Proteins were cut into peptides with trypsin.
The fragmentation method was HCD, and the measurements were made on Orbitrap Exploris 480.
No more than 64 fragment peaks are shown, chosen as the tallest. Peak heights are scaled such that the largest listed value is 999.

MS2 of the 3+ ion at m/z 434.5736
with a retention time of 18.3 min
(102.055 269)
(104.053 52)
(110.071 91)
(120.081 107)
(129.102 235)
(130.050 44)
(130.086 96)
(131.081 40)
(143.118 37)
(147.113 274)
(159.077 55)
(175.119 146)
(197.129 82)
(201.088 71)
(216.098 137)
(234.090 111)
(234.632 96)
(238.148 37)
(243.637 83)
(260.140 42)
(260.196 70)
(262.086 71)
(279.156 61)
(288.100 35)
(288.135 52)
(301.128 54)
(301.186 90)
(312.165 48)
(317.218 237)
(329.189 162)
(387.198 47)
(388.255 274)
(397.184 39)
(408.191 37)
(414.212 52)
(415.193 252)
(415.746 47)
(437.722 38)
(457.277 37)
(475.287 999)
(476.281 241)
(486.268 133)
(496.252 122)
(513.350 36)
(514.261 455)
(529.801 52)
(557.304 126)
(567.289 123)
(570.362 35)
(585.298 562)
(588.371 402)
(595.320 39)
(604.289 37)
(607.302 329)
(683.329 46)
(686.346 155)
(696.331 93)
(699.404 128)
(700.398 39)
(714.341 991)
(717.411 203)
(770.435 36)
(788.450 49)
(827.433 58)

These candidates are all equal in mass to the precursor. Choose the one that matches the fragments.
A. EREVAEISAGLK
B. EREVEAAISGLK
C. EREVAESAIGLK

EREVAEISAGLK (A). Ion types: b and y; matched: 14 for A, 8 for B and 10 for C.

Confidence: 99%
Assigned peaks:
147.113: y1
260.196: y2
317.218: y3
388.255: y4
475.287: y5
238.148: y5(2+)
588.371: y6
717.411: y7
788.450: y8
415.193: b3
514.261: b4
585.298: b5
714.341: b6
414.212: b7(2+)
129.102: y1-18
130.086: y1-17
457.277: y5-18
570.362: y6-18
699.404: y7-18
770.435: y8-18
397.184: b3-18
496.252: b4-18
567.289: b5-18
696.331: b6-18
102.055: a1
387.198: a3
486.268: a4
557.304: a5
686.346: a6
131.081: internal SA-28
159.077: internal SA
201.088: internal AE
216.098: internal SAG